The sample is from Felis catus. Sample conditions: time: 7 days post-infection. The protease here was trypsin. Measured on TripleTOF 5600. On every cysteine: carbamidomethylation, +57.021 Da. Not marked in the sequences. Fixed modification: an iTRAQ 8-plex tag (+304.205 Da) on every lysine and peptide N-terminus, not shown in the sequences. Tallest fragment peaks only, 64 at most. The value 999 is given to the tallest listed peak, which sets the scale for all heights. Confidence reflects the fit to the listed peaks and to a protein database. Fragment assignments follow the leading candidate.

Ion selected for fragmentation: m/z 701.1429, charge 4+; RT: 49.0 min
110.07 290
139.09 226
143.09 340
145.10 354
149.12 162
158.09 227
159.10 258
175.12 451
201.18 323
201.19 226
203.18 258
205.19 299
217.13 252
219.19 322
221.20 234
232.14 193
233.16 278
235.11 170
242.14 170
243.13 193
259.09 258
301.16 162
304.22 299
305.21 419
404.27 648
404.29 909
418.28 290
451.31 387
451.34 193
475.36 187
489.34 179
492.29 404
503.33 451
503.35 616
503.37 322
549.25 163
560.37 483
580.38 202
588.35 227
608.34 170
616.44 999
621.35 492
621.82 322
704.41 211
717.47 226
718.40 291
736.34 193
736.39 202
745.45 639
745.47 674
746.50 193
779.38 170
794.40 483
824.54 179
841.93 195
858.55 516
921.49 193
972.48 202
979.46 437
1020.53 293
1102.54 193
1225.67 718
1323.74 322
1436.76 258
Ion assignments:
175.12: y1
232.14: y2
492.29: y4
1225.67: y8
972.48: y14++
404.29: b1
503.35: b2
616.44: b3
745.47: b4
858.55: b5
158.09: y1-NH3
718.40: y10-NH3++
1020.53: y15-NH3++
475.36: a2
Interpretation: VVIELFDNDQVGKDEFLGR
Reliability: 90%
Other contenders: nothing close
Mods: only the fixed ones
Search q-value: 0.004
From protein: C2 domain-containing protein (MYOF, A0ABI7XJ63)
Position in protein: 1211-1229
Protein's organism: Felis catus
Measured neutral mass: 2800.542 Da
Residues the ladder does not order: F6-V11, G12-E15, F16-L17